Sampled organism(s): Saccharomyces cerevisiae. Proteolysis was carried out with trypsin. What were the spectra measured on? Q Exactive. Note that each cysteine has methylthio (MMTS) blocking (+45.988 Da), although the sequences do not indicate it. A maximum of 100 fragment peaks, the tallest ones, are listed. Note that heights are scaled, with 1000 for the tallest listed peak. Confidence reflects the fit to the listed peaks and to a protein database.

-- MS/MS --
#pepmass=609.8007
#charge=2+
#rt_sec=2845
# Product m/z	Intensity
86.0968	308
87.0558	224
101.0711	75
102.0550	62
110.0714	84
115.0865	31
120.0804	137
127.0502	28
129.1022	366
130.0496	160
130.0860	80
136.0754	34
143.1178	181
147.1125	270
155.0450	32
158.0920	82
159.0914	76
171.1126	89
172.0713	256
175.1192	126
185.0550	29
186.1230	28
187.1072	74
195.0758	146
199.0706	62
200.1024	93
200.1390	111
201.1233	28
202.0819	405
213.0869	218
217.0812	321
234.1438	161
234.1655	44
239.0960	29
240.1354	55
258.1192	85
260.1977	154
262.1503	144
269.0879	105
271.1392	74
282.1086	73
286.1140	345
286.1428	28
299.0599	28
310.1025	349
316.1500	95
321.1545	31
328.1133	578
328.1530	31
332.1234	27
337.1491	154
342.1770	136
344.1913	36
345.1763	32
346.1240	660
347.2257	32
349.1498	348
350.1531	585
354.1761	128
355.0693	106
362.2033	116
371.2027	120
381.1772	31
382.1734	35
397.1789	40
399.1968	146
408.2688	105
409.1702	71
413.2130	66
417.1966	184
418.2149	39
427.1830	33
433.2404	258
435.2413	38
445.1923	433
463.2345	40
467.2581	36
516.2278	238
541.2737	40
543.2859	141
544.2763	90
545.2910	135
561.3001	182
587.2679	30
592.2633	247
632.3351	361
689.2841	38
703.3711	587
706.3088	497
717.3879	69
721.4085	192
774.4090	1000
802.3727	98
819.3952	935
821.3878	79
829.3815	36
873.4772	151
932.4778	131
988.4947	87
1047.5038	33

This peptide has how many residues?
The peptide is 12 residues long.

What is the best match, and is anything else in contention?
[+42.0106]-STDVAAAQAQSK [99%]

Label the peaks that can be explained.
101.0711 is imm Q | 102.0550 is a1 | 129.1022 is y1-H2O | 130.0496 is b1 | 130.0860 is y1-NH3 | 147.1125 is y1 | 213.0869 is b2-H2O | 234.1438 is y2 | 271.1392 is int AAQ | 316.1500 is int TDV | 328.1133 is b3-H2O | 342.1770 is int AAAQ | 344.1913 is y3-H2O | 345.1763 is y3-NH3 | 346.1240 is b3 | 362.2033 is y3 | 399.1968 is int AQAQ | 417.1966 is a4 | 427.1830 is b4-H2O | 433.2404 is y4 | 445.1923 is b4 | 516.2278 is b5 | 543.2859 is y5-H2O | 544.2763 is y5-NH3 | 561.3001 is y5 | 587.2679 is b6 | 632.3351 is y6 | 703.3711 is y7 | 774.4090 is y8 | 873.4772 is y9 | 988.4947 is y10